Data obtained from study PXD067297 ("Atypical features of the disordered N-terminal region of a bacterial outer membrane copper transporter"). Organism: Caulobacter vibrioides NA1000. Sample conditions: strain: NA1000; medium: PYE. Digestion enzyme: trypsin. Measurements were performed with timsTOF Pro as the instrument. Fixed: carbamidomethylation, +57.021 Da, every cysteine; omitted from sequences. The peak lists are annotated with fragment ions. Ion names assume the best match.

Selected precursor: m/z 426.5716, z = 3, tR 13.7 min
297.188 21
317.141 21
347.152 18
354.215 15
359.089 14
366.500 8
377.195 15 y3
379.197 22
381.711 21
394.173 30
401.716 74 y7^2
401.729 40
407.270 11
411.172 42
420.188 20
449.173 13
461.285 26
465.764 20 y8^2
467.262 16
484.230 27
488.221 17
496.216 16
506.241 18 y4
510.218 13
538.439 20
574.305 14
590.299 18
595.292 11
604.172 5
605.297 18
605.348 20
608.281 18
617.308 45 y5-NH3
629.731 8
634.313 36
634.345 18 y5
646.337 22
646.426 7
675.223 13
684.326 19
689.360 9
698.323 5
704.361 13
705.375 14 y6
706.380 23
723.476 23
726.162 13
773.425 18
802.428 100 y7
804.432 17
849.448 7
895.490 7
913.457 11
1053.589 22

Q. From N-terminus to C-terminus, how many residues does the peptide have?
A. It contains 11 residues.

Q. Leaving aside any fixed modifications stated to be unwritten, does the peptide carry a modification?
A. Nope.

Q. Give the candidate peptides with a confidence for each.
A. AYLKPAKEAMR 99%